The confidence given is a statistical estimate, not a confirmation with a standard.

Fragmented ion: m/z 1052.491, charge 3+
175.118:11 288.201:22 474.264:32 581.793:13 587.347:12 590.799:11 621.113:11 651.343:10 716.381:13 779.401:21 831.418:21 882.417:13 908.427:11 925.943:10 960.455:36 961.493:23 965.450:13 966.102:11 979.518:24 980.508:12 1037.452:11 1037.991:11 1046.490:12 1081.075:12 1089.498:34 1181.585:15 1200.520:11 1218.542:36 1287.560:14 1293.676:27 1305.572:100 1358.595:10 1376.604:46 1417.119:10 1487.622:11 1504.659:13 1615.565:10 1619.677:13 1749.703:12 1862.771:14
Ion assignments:
y1: 175.118
y2: 288.201
y4: 474.264
y5: 587.347
y6: 716.381
y7: 831.418
y8: 960.455
y9: 1089.498
y10: 1218.542
y11: 1305.572
y12: 1376.604
y13: 1504.659
y14: 1619.677
y16: 1862.771
b6: 651.343
b7: 779.401
b9: 979.518
b11++: 590.799
b12: 1293.676
b17++: 925.943
y10-H2O: 1200.520
y11-H2O: 1287.560
y12-H2O: 1358.595
y13-NH3: 1487.622
b9-H2O: 961.493
b11-H2O++: 581.793
prec-H2O+++: 1046.490
Putative IDs:
* IAESHLQSISNLNEN(deam)QASEEEDELGELR	moderate
* IAESHLQSISNLN(deam)ENQASEEEDELGELR	very weak
Protein: Protein phosphatase 1 regulatory subunit 1B (PPP1R1B, Q9UD71)
Protein positions: 85-112

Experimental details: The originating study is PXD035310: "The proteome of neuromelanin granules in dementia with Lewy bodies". The biological material was derived from Homo sapiens. The protease used was trypsin. These are HCD spectra acquired on Orbitrap Fusion Lumos.